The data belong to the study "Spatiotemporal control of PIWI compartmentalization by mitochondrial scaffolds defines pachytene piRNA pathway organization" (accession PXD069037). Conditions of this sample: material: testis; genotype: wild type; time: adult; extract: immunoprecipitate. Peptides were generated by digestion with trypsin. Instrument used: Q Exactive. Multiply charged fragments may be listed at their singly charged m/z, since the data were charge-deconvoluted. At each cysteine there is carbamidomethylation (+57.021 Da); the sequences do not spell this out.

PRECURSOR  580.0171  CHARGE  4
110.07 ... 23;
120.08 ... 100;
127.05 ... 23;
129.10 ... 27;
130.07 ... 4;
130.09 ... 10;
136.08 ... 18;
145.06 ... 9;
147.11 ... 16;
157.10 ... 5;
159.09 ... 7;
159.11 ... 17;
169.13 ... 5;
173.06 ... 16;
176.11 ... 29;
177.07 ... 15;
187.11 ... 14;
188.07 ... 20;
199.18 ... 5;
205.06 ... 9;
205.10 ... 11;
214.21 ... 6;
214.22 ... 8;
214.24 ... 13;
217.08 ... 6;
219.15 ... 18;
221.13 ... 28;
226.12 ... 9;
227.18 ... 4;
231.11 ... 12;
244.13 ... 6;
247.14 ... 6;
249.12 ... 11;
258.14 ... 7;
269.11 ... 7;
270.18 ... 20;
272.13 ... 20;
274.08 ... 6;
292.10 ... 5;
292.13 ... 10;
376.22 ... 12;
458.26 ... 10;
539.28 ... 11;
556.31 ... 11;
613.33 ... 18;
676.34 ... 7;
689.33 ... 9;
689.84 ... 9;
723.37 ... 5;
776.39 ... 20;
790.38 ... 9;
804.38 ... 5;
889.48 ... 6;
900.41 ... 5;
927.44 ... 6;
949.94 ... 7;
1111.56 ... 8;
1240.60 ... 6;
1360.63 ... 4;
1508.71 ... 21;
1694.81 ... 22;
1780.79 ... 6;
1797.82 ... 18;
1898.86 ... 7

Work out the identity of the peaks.
* 147.11 = y1 +K
* 376.22 = y3 +TQ
* 539.28 = y4 +Y
* 676.34 = y5 +H
* 226.12 = y5^3+
* 790.38 = y6 +N
* 927.44 = y7 +H
* 1111.56 = y9 +AL
* 1240.60 = y10 +E
* 1508.71 = y12 +MH
* 1694.81 = y14 +SV
* 129.10 = y1-H2O
* 130.09 = y1-NH3
* 258.14 = y2-NH3
* 1360.63 = y11-NH3
* 187.11 = a2
* 110.07 = imm H
* 120.08 = imm F
* 136.08 = imm Y

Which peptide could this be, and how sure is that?
DVFTCSVMHEALHNHYTQK 99%